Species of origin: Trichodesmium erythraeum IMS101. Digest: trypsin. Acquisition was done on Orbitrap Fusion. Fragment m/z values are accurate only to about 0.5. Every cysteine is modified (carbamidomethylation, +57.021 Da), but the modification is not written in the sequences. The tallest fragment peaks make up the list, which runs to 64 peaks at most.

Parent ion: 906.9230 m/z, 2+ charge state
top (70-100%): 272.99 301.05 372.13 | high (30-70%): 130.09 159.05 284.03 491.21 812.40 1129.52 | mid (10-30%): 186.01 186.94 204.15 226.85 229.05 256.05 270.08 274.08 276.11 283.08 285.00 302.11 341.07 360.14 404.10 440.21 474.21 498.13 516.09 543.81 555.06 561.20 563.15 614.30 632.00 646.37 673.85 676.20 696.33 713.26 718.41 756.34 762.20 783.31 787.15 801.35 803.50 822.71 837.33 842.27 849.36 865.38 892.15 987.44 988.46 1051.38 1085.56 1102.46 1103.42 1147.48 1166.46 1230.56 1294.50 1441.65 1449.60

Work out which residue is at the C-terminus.
K = lysine.

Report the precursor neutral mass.
With 1.00728 as the proton mass, (m/z − 1.00728) × 2 = 1811.831 Da.

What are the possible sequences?
NWAFQDWM[Oxidation]NLSSLGK, 0.99

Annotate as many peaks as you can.
y2 at 204.15; y4 at 404.10; y5 at 491.21; y7 at 718.41; y8 at 865.38; y9 at 1051.38; y10 at 1166.46; y11 at 1294.50; y12 at 1441.65; b2 at 301.05; b3 at 372.13; b6 at 762.20; y2-H2O at 186.01; y5-NH3 at 474.21; b2-H2O at 283.08; b2-NH3 at 284.03; a2 at 272.99; imm. W at 159.05

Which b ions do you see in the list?
b2, b3 and b6.